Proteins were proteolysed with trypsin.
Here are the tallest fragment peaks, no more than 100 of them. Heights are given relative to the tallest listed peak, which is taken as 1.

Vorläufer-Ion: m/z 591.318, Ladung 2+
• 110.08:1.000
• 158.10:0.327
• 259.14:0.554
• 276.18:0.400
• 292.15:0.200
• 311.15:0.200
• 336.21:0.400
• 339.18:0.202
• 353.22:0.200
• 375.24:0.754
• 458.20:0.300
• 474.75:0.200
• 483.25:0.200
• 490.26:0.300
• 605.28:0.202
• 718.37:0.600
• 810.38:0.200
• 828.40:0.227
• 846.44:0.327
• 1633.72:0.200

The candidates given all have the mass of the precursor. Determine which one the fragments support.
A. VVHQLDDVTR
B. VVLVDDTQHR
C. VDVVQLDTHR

A (VVHQLDDVTR). b and y ion matches: 6 for A, 0 for B and 0 for C.

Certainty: near certain, 99%
Matched peaks:
259.14  y2-NH3
336.21  b3
375.24  y3
483.25  y8-H2O 2+
490.26  y4
605.28  y5
718.37  y6
846.44  y7